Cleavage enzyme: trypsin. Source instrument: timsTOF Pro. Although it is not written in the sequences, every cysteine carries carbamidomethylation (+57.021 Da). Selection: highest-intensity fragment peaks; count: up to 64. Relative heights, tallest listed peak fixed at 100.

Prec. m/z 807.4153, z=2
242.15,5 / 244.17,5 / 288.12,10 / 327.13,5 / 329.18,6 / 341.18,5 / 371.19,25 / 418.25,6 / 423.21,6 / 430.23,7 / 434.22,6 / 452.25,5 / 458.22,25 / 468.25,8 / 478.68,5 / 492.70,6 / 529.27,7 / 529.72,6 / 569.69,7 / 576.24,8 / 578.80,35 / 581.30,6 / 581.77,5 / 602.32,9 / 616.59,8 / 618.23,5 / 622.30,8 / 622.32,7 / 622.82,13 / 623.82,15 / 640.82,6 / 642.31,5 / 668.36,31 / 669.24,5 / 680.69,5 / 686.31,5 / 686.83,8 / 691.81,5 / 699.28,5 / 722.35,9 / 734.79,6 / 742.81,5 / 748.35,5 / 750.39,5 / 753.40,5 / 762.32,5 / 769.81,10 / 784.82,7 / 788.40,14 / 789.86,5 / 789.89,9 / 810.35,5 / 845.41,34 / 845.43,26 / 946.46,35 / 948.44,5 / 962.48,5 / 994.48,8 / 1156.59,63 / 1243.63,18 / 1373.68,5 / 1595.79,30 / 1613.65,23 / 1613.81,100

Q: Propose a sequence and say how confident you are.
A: GLAESPITGGEGQIER
Probability: 0.90
Next best: none

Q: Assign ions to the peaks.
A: 602.32 y5 | 788.40 y7 | 845.41 y8 | 423.21 y8^2 | 946.46 y9 | 1156.59 y11 | 578.80 y11^2 | 1243.63 y12 | 622.32 y12^2 | 686.83 y13^2 | 722.35 y14^2 | 242.15 b3 | 371.19 b4 | 458.22 b5 | 668.36 b7 | 994.48 b11-18 | 430.23 a5 | 1613.81 p | 288.12 int. AES | 329.18 int. ITGG

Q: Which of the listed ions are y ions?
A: y5, y7, y8, y9, y11, y12, y13 and y14.

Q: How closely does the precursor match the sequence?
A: That is an error of +6.4 ppm, since the calculated m/z is 807.4101.

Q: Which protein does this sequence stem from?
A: rRNA methylase (CCNA_01385, A0A0H3C7Y8), residues 221 to 236.